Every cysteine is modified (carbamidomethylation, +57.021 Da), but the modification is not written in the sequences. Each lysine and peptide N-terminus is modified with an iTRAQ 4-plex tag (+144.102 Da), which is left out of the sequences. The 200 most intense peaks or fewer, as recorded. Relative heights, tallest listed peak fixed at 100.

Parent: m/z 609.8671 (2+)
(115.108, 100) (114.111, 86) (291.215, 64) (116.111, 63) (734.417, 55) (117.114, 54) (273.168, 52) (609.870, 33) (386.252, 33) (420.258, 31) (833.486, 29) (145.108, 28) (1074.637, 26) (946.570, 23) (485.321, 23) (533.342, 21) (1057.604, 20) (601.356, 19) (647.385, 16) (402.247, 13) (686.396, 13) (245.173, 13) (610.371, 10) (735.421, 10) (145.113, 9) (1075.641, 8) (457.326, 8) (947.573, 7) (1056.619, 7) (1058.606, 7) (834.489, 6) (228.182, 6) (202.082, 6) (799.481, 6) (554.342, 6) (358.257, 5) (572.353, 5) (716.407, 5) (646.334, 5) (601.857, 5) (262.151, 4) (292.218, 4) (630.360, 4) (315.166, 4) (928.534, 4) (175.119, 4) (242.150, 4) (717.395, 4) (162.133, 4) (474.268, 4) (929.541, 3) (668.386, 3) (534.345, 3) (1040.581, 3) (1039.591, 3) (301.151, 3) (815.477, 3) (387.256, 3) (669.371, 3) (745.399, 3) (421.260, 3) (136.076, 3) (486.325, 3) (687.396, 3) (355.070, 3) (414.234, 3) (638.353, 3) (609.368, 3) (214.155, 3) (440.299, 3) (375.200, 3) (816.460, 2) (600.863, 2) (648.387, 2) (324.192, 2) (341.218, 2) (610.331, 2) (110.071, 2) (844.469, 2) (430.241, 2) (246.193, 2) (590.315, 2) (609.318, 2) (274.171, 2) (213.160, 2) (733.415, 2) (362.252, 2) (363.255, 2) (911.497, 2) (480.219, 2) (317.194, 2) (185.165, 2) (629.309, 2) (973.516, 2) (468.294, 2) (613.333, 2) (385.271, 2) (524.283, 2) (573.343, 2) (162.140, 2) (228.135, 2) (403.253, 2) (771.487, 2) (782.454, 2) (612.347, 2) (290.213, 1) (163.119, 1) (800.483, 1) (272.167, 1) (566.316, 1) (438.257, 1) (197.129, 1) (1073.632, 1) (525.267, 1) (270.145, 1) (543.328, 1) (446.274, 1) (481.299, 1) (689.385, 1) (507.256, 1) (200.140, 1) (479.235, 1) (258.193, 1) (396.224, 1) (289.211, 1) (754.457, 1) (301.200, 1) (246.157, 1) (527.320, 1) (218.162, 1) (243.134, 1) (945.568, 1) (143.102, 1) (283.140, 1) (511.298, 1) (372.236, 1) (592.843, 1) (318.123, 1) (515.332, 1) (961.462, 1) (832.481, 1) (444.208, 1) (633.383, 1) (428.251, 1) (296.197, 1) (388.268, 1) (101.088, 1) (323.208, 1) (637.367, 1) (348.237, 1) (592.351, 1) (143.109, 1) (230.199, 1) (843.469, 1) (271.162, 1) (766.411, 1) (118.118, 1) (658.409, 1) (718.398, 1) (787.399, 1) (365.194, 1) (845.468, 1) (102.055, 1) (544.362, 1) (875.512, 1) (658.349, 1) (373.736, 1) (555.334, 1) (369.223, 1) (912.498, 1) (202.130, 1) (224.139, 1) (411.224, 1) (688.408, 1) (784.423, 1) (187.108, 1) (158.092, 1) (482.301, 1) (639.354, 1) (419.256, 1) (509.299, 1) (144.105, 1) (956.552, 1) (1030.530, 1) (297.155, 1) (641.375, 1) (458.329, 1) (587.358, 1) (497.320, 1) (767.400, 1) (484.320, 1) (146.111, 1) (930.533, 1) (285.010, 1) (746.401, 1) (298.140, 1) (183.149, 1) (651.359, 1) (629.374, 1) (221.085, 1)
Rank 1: QIVSNLEK, probability 50% / QLVSNLEK, probability 50%
Fragment matches (first sequence): reporter = 115.108, reporter = 114.111, y1 = 291.215, reporter = 116.111, y5 = 734.417, reporter = 117.114, b1 = 273.168, parent^2 = 609.870, b2 = 386.252, y2 = 420.258, y6 = 833.486, intact tag = 145.108, y7 = 946.570, b3 = 485.321, y3 = 533.342, parent-NH3^2 = 601.356, y4 = 647.385, y2-H2O = 402.247, b5 = 686.396, a1 = 245.173, parent^2 M+1 = 610.371, y5 M+1 = 735.421, a3 = 457.326, y7 M+1 = 947.573, y6 M+1 = 834.489, int. SN = 202.082, b6 = 799.481, b4-H2O = 554.342, a2 = 358.257, b4 = 572.353, y5-H2O = 716.407, parent-NH3^2 M+1 = 601.857, y1 M+1 = 292.218, y4-NH3 = 630.360, int. SNL = 315.166, y5-NH3 = 717.395, b5-H2O = 668.386, y3 M+1 = 534.345, int. VSN = 301.151, y6-H2O = 815.477, b2 M+1 = 387.256, b5-NH3 = 669.371, y2 M+1 = 421.260, b3 M+1 = 486.325, b5 M+1 = 687.396, int. IVSN = 414.234, y6-NH3 = 816.460, parent-H2O^2 = 600.863, y4 M+1 = 648.387, b1 M+1 = 274.171, int. IV = 213.160, b7-NH3 = 911.497, int. IV-CO = 185.165, b3-NH3 = 468.294, int. NL = 228.135, y2-H2O M+1 = 403.253, a6 = 771.487, b6-NH3 = 782.454, b6 M+1 = 800.483, int. NL-CO = 200.140, int. LE = 243.134, int. VSN-H2O = 283.140, y3-H2O = 515.332, int. SNLE = 444.208, reporter M+1 = 118.118, y5-NH3 M+1 = 718.398, imm(E) = 102.055, a4 = 544.362, b2-NH3 = 369.223, b7-NH3 M+1 = 912.498, int. VS = 187.108, int. SNL-H2O = 297.155, a3 M+1 = 458.329, intact tag M+1 = 146.111, y4-H2O = 629.374

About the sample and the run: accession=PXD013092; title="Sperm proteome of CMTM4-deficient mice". The sample originates from Mus musculus. Protein digestion was performed with trypsin. Mass spectrometer: Q Exactive.